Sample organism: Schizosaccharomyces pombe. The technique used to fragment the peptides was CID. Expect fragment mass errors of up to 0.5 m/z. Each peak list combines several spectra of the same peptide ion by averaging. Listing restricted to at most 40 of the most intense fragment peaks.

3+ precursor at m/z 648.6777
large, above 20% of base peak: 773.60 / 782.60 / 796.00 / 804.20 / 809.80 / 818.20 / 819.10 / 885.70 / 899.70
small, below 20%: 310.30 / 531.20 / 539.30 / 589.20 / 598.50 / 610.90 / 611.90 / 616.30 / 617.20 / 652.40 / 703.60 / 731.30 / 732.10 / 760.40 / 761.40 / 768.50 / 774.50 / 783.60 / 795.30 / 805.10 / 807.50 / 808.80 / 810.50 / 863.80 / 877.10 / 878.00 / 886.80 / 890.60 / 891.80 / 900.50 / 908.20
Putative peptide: RDGTTLYLTRDIGTAYK
Confidence: near certain
Modifications: none; Elemental formula: C85H138N24O28; Calculated mass: 1943.0112 Da; Bonds covered: 9 of 16; Order not shown by the fragments: R1-T5, L6-Y7, L8-R10
Peak annotations: 310.30 (y2) | 539.30 (y5) | 652.40 (y6) | 531.20 (b5) | 807.50 (b7) | 589.20 (b10^2) | 703.60 (b12^2) | 732.10 (b13^2) | 782.60 (b14^2) | 818.20 (b15^2) | 899.70 (b16^2) | 885.70 (y16-H2O^2) | 773.60 (b14-H2O^2) | 890.60 (b16-H2O^2) | 616.30 (a6) | 808.80 (y14^2 or b15-H2O^2)